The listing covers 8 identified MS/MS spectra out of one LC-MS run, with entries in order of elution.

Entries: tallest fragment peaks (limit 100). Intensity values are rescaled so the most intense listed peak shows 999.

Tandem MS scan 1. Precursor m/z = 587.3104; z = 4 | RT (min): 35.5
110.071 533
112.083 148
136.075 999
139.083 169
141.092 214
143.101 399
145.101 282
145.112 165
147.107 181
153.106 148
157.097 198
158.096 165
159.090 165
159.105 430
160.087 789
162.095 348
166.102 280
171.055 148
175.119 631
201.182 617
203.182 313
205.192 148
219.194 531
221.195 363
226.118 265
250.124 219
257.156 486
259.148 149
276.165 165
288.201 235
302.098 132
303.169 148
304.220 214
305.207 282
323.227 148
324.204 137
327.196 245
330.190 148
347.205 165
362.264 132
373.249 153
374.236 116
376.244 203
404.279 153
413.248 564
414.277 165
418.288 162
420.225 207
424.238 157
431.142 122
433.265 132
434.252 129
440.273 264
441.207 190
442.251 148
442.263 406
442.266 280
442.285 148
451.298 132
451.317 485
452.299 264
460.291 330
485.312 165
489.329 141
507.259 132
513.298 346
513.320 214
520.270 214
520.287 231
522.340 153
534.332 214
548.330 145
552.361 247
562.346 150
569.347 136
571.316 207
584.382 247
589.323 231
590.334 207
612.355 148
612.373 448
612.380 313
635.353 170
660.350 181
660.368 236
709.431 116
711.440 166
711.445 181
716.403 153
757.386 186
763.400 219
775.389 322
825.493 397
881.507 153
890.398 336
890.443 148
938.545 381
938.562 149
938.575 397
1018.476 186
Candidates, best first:
#1 (itraq8)-HAVVNLINYQDDAELATR (99%)
PTMs: an iTRAQ 8-plex tag on the N-terminus | Bond coverage: 14 of 17 | Organism: Mus musculus
Fragment matches: 175.119 [y1 +R], 276.165 [y2 +T], 347.205 [y3 +A], 460.291 [y4 +L], 589.323 [y5 +E], 660.368 [y6 +A], 775.389 [y7 +D], 1018.476 [y9 +QD], 442.266 [b1 +(itraq8)-H], 257.156 [b2++ +A], 612.380 [b3 +V], 711.445 [b4 +V], 825.493 [b5 +N], 413.248 [b5++], 938.575 [b6 +L], 158.096 [y1-NH3], 442.285 [y4-H2O], 571.316 [y5-H2O], 757.386 [y7-H2O], 414.277 [a1], 485.312 [a2], 584.382 [a3], 302.098 [int DDA], 431.142 [int DDAE], 110.071 [immonium H], 136.075 [immonium Y]

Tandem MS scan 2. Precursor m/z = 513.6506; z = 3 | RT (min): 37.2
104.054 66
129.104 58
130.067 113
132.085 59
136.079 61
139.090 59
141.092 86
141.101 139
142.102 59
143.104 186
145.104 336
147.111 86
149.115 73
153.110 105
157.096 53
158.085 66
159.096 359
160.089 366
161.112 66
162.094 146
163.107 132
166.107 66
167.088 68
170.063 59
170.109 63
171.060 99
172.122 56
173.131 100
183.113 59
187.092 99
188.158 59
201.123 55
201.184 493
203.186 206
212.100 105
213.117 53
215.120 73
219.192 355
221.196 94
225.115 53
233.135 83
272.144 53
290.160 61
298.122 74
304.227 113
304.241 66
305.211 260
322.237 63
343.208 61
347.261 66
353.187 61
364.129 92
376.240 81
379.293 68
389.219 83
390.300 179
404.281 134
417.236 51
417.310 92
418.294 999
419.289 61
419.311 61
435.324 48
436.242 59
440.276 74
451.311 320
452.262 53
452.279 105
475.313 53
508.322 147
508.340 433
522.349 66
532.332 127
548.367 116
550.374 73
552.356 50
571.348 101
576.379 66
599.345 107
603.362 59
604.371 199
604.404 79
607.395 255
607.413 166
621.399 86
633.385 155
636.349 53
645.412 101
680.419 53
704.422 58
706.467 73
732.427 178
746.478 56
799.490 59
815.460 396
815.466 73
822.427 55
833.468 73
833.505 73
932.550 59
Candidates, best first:
#1 (itraq8)-LWQTVVGK(itraq8) (99%)
PTMs: an iTRAQ 8-plex tag on the N-terminus and an iTRAQ 8-plex tag on K8 | Bond coverage: 7 of 7 | Organism: Mus musculus
Fragment matches: 451.311 [y1 +K(itraq8)], 508.340 [y2 +G], 607.413 [y3 +V], 706.467 [y4 +V], 418.294 [b1 +(itraq8)-L], 604.371 [b2 +W], 732.427 [b3 +Q], 833.468 [b4 +T], 932.550 [b5 +V], 815.466 [b4-H2O], 390.300 [a1], 576.379 [a2], 704.422 [a3], 305.211 [tag ion]

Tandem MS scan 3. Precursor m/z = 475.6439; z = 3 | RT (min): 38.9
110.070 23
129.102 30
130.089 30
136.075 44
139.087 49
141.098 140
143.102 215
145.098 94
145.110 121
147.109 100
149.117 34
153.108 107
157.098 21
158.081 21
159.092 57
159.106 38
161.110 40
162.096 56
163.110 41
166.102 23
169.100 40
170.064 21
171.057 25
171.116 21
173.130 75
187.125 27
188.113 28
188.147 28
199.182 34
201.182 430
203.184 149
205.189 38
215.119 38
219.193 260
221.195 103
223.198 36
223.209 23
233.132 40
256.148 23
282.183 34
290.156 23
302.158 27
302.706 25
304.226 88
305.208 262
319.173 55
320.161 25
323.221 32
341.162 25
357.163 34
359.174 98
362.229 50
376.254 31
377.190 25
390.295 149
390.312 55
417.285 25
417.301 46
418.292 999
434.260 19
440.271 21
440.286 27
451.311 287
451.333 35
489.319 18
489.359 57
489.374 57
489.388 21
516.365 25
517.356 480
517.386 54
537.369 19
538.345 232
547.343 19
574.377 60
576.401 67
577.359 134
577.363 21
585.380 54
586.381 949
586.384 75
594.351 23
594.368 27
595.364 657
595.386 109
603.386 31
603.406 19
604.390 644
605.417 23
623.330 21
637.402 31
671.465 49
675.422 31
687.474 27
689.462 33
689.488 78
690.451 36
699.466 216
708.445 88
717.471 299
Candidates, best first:
#1 (itraq8)-LVSLIGSK(itraq8) (99%)
PTMs: an iTRAQ 8-plex tag on the N-terminus and an iTRAQ 8-plex tag on K8 | Bond coverage: 7 of 7 | Organism: Mus musculus
Fragment matches: 451.311 [y1 +K(itraq8)], 538.345 [y2 +S], 595.364 [y3 +G], 708.445 [y4 +I], 418.292 [b1 +(itraq8)-L], 517.356 [b2 +V], 604.390 [b3 +S], 717.471 [b4 +L], 577.359 [y3-H2O], 586.384 [b3-H2O], 699.466 [b4-H2O], 390.295 [a1], 489.359 [a2], 576.401 [a3], 305.208 [tag ion]

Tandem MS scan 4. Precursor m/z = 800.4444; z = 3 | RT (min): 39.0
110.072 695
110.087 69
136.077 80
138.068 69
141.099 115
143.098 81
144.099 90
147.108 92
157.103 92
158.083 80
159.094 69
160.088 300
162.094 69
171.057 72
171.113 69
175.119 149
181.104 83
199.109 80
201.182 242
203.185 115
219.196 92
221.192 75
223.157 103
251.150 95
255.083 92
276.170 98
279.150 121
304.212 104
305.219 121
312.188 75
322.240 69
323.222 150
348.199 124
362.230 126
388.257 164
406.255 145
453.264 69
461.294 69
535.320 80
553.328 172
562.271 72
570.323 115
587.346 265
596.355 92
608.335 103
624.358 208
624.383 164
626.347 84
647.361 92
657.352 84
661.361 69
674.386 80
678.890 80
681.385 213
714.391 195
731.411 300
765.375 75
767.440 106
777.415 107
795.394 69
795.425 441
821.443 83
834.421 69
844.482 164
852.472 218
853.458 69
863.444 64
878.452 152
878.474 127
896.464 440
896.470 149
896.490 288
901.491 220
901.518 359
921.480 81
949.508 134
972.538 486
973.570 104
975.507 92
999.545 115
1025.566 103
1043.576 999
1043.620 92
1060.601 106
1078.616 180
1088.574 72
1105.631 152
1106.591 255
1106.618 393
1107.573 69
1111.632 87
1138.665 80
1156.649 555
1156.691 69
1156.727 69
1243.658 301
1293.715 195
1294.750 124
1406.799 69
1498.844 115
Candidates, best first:
#1 (itraq8)-TFAGNTPLHLAAGLGSPTLTR (99%)
PTMs: an iTRAQ 8-plex tag on the N-terminus | Bond coverage: 18 of 20 | Organism: Mus musculus
Fragment matches: 175.119 [y1 +R], 276.170 [y2 +T], 587.346 [y5 +PTL], 674.386 [y6 +S], 731.411 [y7 +G], 844.482 [y8 +L], 901.518 [y9 +G], 972.538 [y10 +A], 1043.576 [y11 +A], 1156.649 [y12 +L], 1293.715 [y13 +H], 647.361 [y13++], 1406.799 [y14 +L], 406.255 [b1 +(itraq8)-T], 553.328 [b2 +F], 624.358 [b3 +A], 681.385 [b4 +G], 795.425 [b5 +N], 896.470 [b6 +T], 1106.618 [b8 +PL], 1243.658 [b9 +H], 678.890 [b10++ +L], 714.391 [b11++ +A], 1498.844 [b12 +A], 570.323 [y5-NH3], 657.352 [y6-NH3], 1025.566 [y11-H2O], 1138.665 [y12-H2O], 535.320 [b2-H2O], 777.415 [b5-H2O], 878.474 [b6-H2O], 975.507 [b7-H2O], 1088.574 [b8-H2O], 596.355 [a3], 1078.616 [a8], 171.113 [int GL], 251.150 [int LH], 312.188 [int TPL], 348.199 [int PLH], 110.072 [immonium H]

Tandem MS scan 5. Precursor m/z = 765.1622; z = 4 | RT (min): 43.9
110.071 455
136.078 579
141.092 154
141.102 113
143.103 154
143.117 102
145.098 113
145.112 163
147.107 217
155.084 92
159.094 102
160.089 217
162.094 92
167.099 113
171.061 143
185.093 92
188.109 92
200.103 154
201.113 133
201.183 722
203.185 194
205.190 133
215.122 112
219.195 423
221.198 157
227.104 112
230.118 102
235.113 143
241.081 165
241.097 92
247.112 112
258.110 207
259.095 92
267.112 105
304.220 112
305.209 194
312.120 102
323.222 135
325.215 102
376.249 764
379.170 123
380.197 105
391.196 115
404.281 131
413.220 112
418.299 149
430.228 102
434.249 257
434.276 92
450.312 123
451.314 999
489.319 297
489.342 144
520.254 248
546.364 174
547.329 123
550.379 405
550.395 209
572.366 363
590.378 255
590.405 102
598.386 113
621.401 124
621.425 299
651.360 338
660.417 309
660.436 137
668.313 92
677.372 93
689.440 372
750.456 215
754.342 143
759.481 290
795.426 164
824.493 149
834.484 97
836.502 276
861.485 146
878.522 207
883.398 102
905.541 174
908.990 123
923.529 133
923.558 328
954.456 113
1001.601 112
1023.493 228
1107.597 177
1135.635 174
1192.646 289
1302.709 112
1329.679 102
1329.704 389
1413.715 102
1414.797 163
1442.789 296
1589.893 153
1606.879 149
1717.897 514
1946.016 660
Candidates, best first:
#1 (itraq8)-AITVFSPDGHLFQVEYAQEAVK(itraq8) (99%)
PTMs: an iTRAQ 8-plex tag on the N-terminus and an iTRAQ 8-plex tag on K22 | Bond coverage: 19 of 21
Fragment matches: 451.314 [y1 +K(itraq8)], 550.379 [y2 +V], 621.425 [y3 +A], 750.456 [y4 +E], 878.522 [y5 +Q], 376.249 [b1 +(itraq8)-A], 489.342 [b2 +I], 590.378 [b3 +T], 689.440 [b4 +V], 836.502 [b5 +F], 923.558 [b6 +S], 1135.635 [b8 +PD], 1192.646 [b9 +G], 1329.704 [b10 +H], 1442.789 [b11 +L], 1589.893 [b12 +F], 795.426 [b12++], 1717.897 [b13 +Q], 908.990 [b14++ +V], 1946.016 [b15 +E], 861.485 [y5-NH3], 572.366 [b3-H2O], 905.541 [b6-H2O], 1414.797 [a11], 185.093 [int SP], 200.103 [int AQ], 110.071 [immonium H], 136.078 [immonium Y], 305.209 [tag ion]

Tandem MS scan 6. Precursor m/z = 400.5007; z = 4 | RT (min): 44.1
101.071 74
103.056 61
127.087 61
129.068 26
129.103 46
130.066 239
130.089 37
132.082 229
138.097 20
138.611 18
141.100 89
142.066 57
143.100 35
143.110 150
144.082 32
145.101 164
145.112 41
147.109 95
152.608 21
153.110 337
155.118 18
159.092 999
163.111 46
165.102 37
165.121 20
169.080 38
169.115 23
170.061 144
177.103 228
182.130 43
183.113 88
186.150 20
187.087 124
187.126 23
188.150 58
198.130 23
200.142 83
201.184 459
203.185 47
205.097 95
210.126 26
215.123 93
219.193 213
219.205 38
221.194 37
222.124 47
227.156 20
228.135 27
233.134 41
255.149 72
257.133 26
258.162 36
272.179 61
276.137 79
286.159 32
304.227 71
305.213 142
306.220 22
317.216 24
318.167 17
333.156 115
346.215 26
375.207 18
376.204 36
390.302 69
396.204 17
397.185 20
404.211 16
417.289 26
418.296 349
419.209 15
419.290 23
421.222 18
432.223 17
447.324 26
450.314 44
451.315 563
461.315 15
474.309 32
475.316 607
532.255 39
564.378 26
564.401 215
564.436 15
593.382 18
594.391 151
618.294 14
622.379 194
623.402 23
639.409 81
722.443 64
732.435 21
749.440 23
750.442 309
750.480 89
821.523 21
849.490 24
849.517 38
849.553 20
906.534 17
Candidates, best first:
#1 (itraq8)-LGFQVWLK(itraq8) (99%)
PTMs: an iTRAQ 8-plex tag on the N-terminus and an iTRAQ 8-plex tag on K8 | Bond coverage: 7 of 7 | Organism: Mus musculus
Fragment matches: 451.315 [y1 +K(itraq8)], 564.401 [y2 +L], 750.480 [y3 +W], 849.553 [y4 +V], 418.296 [b1 +(itraq8)-L], 475.316 [b2 +G], 622.379 [b3 +F], 750.442 [b4 +Q], 849.517 [b5 +V], 732.435 [b4-H2O], 390.302 [a1], 447.324 [a2], 594.391 [a3], 722.443 [a4], 177.103 [int GF-CO], 205.097 [int GF], 228.135 [int QV], 333.156 [int GFQ], 432.223 [int GFQV], 101.071 [immonium Q], 159.092 [immonium W], 305.213 [tag ion]

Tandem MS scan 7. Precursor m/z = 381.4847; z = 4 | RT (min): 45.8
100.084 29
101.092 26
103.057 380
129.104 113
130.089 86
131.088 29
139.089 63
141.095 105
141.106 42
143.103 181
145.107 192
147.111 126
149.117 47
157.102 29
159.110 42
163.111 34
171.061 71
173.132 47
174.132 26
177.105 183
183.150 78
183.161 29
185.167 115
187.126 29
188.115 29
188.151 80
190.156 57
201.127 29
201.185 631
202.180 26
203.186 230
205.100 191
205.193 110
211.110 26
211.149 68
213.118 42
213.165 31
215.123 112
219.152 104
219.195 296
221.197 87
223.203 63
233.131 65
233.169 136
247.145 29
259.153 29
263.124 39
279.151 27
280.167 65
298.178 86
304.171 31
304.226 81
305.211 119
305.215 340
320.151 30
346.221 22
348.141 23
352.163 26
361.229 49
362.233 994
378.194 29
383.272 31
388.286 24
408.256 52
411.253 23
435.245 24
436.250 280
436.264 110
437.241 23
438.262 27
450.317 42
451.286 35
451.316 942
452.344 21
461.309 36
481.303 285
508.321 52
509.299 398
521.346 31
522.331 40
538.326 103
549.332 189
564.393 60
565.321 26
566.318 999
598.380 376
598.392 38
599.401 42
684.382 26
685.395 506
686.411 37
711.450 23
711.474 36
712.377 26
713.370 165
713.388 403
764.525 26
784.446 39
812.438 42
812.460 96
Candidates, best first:
#1 (itraq8)-GFGFVLFK(itraq8) (99%)
PTMs: an iTRAQ 8-plex tag on the N-terminus and an iTRAQ 8-plex tag on K8 | Bond coverage: 7 of 7
Fragment matches: 451.316 [y1 +K(itraq8)], 598.392 [y2 +F], 711.474 [y3 +L], 362.233 [b1 +(itraq8)-G], 509.299 [b2 +F], 566.318 [b3 +G], 713.388 [b4 +F], 812.460 [b5 +V], 481.303 [a2], 538.326 [a3], 685.395 [a4], 352.163 [int FGF], 305.211 [tag ion]

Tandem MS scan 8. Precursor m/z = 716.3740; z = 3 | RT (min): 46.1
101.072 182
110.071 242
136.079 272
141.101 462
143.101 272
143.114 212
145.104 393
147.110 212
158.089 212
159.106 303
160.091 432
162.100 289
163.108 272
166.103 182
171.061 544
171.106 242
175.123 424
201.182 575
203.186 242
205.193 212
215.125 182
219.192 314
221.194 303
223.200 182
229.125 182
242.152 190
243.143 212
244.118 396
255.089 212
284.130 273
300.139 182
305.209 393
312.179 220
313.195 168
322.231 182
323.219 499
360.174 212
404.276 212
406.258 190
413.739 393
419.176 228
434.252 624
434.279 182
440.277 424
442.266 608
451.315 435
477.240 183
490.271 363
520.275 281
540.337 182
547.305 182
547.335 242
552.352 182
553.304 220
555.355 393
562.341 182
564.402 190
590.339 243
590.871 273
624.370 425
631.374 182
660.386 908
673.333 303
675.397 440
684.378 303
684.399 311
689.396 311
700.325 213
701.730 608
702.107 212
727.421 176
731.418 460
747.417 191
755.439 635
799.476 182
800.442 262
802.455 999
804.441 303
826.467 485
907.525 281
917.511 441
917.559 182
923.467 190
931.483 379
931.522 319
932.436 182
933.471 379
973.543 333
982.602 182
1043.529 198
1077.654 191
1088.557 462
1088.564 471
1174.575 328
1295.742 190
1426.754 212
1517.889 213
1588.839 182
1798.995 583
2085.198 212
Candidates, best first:
#1 (itraq8)-HIEAAFDQEAAAVLMAR (99%)
PTMs: an iTRAQ 8-plex tag on the N-terminus | Bond coverage: 11 of 16 | Organism: Mus musculus
Fragment matches: 490.271 [y4], 660.386 [y6 +AV], 731.418 [y7 +A], 802.455 [y8 +A], 1174.575 [y11 +DQE], 442.266 [b1 +(itraq8)-H], 555.355 [b2 +I], 684.399 [b3 +E], 755.439 [b4 +A], 826.467 [b5 +A], 413.739 [b5++], 973.543 [b6 +F], 1088.564 [b7 +D], 673.333 [b9++ +QE], 229.125 [y2-NH3], 360.174 [y3-NH3], 110.071 [immonium H], 305.209 [tag ion]

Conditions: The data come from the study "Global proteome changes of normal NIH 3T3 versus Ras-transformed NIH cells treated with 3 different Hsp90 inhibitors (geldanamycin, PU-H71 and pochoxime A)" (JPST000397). Sample origin: Mus musculus. Sample conditions: material: cultured fibroblast cells; time: 24 h treatment; medium: DMEM with 10% fetal bovine serum; mixed in run: normal NIH-3T3 and Ras-transformed NIH-3T3 cells treated with vehicle (DMSO), geldanamycin, PU-H71 or pochoxime A. Proteins were cut into peptides with trypsin. Spectra from TripleTOF 5600.